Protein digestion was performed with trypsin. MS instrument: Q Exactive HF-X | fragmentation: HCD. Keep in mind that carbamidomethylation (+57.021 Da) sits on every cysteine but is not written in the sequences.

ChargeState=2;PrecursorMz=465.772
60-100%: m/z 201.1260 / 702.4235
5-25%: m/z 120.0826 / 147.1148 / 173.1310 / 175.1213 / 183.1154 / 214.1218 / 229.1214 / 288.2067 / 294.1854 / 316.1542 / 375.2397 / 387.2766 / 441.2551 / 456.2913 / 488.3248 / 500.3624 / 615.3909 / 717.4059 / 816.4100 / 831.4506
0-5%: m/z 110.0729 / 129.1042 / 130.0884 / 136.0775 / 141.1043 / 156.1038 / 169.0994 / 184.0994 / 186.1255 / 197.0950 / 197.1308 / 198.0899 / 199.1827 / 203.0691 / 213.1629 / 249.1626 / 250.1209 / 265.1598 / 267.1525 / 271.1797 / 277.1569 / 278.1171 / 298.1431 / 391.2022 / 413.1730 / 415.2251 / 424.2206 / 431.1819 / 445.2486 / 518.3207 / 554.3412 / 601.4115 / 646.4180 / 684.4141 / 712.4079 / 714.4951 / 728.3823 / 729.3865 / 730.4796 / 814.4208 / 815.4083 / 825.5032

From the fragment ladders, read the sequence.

A precursor at m/z 465.772 with charge 2+ means a neutral mass of 929.529 Da.

y series, reading in from the C-terminus, initial value water plus a proton (19.018):
y1 175.1213: +156.1035 = R
y2 288.2067: +113.0854 = L/I
y3 387.2766: +99.0699 = V
y4 500.3624: +113.0858 = L/I
y5 615.3909: +115.0285 = D
y6 702.4235: +87.0326 = S
Step from the final y ion to the whole peptide (MH+): 228.11 = possibly D + L/I, or E + V, or M + P (order not shown)

b ladder as read from the N-terminus, with a proton (1.007) as the base:
b2 229.1214: +228.1141 = possibly D + L/I, or E + V (order not shown)
b3 316.1542: +87.0328 = S
b4 431.1819: +115.0277 = D

Together the steps give {228.1141}SDLVLR, with each open stretch written as its mass. L stands for leucine or isoleucine, which have the same mass.

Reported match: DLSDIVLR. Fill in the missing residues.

DL accounts for the 228.1141 gap (calc. 228.111).
Total: 929.518 Da calculated, 929.529 Da from the precursor.

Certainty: 99%
Matched peaks: 175.1213 = y_1, 201.1260 = a_2, 203.0691 = int. SD, 213.1629 = int. IV, 229.1214 = b_2, 271.1797 = y_2-NH3, 288.2067 = y_2, 298.1431 = b_3-H2O, 316.1542 = b_3, 387.2766 = y_3, 413.1730 = b_4-H2O, 415.2251 = int. SDIV, 431.1819 = b_4, 500.3624 = y_4, 615.3909 = y_5, 684.4141 = y_6-H2O, 702.4235 = y_6